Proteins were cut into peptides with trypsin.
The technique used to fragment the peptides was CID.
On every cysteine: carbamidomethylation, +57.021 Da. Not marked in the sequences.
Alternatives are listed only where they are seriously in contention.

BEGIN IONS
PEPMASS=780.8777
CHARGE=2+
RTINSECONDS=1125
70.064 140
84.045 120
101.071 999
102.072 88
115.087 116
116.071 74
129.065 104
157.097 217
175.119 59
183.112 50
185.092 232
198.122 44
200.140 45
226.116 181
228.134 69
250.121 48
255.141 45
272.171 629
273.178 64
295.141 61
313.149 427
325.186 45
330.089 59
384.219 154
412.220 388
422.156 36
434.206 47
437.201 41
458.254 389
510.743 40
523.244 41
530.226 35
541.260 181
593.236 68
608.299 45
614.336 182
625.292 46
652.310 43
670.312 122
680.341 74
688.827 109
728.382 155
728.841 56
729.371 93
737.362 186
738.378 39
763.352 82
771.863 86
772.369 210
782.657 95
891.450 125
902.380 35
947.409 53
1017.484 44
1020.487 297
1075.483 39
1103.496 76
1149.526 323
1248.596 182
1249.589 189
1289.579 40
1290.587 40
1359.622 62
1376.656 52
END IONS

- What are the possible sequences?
  SPQVEEYNGVWPR (confidence 99%)

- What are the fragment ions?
  - 70.064: Imm-P
- 84.045: Imm-E-H2O
- 101.071: Imm-Q
- 157.097: a2
- 175.119: y1
- 185.092: b2
- 198.122: int PQ-CO
- 200.140: int QV-CO
- 226.116: int PQ
- 228.134: int QV
- 255.141: y2-NH3
- 272.171: y2
- 295.141: b3-H2O
- 313.149: b3
- 325.186: int PQV
- 412.220: b4
- 422.156: int EEY
- 434.206: int YNGV
- 458.254: y3
- 510.743: y8(2+)
- 523.244: b5-H2O
- 541.260: b5
- 614.336: y5
- 670.312: b6
- 688.827: y11(2+)
- 728.382: y6
- 728.841: y12-NH3(2+)
- 737.362: y12(2+)
- 771.863: p-H2O(2+)
- 772.369: p-NH3(2+)
- 891.450: y7
- 947.409: b8
- 1020.487: y8
- 1103.496: b10
- 1149.526: y9
- 1248.596: y10
- 1249.589: y10 iso1
- 1289.579: b11
- 1290.587: b11 iso1
- 1359.622: y11-NH3
- 1376.656: y11

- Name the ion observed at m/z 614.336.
  Peak at m/z 614.336, assigned y5: the last 5 residues (GVWPR), charge 1+.